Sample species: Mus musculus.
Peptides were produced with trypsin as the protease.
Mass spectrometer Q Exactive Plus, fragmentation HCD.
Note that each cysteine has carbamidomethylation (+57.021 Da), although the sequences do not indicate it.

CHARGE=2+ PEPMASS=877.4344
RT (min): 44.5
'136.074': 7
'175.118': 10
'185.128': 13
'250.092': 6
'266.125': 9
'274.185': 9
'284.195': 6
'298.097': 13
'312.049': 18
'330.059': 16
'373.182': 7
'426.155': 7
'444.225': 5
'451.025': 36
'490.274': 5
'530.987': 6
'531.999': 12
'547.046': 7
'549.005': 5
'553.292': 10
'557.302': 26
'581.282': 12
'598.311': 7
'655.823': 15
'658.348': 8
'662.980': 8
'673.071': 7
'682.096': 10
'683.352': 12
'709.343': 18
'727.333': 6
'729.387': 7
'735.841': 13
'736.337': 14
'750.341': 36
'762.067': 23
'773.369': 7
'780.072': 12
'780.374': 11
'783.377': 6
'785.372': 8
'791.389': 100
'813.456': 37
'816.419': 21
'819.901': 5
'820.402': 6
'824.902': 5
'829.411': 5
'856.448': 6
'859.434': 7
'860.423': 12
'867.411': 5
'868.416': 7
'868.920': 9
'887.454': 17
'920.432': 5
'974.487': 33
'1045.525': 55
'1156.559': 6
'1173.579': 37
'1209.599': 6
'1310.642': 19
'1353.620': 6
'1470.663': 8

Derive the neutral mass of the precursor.
Applying (m/z − 1.00728) × 2 yields 1752.854 Da.

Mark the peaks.
b2: 185.13
int(HQ): 266.13
b3: 284.20
int(CH): 298.10
int(CHQ): 426.16
b4: 444.23
a5: 553.29
y5: 557.30
b5: 581.28
y13++: 655.82
y6: 658.35
b6: 709.34
y7: 729.39
y14++: 735.84
y14++ isotope: 736.34
b7: 780.37
y15++: 785.37
y8: 816.42
b16++: 819.90
b16++ isotope: 820.40
b8: 867.41
precursor-NH3++: 868.92
y9: 887.45
b9-H2O: 920.43
y10: 974.49
y11: 1045.53
y12-NH3: 1156.56
y12: 1173.58
y13: 1310.64
y14: 1470.66

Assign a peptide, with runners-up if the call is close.
1. LAVCHQASASATPTSRP 99%

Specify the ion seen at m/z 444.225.
m/z 444.225 is b4: the first 4 residues (LAVC), charge 1+.

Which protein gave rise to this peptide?
Mitochondrial glutamate carrier 2 (Slc25a18, Q9DB41), residues 141 to 157.

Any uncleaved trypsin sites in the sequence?
None were missed.

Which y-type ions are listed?
y5, y6, y7, y8, y9, y10, y11, y12, y13, y14 and y15.